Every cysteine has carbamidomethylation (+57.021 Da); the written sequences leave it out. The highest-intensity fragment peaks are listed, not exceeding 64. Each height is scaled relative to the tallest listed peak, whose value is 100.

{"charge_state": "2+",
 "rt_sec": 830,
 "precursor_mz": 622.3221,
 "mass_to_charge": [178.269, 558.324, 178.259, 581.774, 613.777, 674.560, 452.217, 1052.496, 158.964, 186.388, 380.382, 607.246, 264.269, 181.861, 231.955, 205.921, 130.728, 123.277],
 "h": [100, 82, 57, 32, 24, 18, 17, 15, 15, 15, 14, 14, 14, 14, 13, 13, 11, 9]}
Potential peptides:
  APWSMILESLP | 0.60
Precursor neutral mass: 1242.630 Da
Annotated peaks:
558.324 y5

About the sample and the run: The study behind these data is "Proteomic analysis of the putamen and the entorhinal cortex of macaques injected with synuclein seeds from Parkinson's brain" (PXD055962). Conditions of this sample: organism: Papio (baboon). The digestion used trypsin. Spectra were acquired by HCD fragmentation; the instrument was Orbitrap Fusion Lumos.